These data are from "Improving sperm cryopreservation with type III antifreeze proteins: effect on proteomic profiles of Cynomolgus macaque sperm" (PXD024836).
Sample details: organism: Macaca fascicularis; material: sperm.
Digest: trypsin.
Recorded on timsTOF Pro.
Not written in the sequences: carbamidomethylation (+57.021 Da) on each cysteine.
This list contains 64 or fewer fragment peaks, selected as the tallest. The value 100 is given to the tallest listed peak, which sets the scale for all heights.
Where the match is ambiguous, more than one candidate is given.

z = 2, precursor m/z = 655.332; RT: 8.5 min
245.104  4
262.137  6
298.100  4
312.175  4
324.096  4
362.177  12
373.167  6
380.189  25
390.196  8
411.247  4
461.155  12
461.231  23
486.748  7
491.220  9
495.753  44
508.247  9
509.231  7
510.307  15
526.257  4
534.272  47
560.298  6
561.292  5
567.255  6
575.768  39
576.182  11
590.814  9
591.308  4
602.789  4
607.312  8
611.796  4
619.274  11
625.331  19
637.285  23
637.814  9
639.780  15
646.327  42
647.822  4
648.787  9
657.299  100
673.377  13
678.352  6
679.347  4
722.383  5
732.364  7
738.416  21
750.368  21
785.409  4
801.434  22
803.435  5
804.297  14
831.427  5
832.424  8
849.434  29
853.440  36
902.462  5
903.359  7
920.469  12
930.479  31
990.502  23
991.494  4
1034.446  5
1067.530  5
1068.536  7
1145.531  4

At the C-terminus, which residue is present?
Residue: lysine (K).

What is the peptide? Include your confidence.
ELHEQLVAQDK (99%)

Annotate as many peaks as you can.
534.272 y9(2+), 646.327 p-H2O(2+), 930.479 y8, 849.434 b7, 380.189 b3, 461.231 y4, 637.285 b5, 801.434 y7, 750.368 b6, 673.377 y6, 920.469 b8, 362.177 b3-H2O, 619.274 b5-H2O, 491.220 b4-H2O, 508.247 int(LHEQ), 590.814 y10(2+), 390.196 y3, 509.231 b4, 732.364 b6-H2O, 560.298 y5, 262.137 y2, 373.167 y3-NH3, 1067.530 y9, 831.427 b7-H2O, 902.462 b8-H2O, 1145.531 b10-H2O

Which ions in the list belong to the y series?
y2, y3, y4, y5, y6, y7, y8, y9 and y10.

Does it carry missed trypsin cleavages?
Zero missed sites.